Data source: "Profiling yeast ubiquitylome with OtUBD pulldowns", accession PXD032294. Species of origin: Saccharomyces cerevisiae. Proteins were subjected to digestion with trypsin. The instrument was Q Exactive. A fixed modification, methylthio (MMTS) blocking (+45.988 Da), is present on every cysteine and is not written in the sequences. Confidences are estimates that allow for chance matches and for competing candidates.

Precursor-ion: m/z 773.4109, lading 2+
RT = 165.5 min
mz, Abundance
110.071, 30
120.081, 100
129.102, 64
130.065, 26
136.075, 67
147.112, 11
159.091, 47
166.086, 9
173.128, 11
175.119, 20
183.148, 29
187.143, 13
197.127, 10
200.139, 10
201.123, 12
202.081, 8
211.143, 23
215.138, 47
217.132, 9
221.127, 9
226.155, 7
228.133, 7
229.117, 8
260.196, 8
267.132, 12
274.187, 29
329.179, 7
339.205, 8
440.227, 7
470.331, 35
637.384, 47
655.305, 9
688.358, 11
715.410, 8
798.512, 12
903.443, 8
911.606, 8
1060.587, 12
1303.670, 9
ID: EIGWCLGASLPLLK 0.99
Mods: only the fixed ones
Calculated monoisotopic mass: 1544.8095 Da
Precursor mass error: -1.5 ppm
Cleavages seen: 7 of 13
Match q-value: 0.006
Protein match: Guanosine-diphosphatase (GDA1, P32621)
Neutral mass: 1544.807 Da
Order not fixed by the main ion series: E1-I2, G3-W4, G7-L10, P11-L12
Labelled peaks: 129.102 y1-H2O, 147.112 y1, 159.091 W immonium, 215.138 a2, 260.196 y2, 329.179 int. LGAS, 470.331 y4, 798.512 y8, 911.606 y9, 1060.587 y10, 1303.670 y12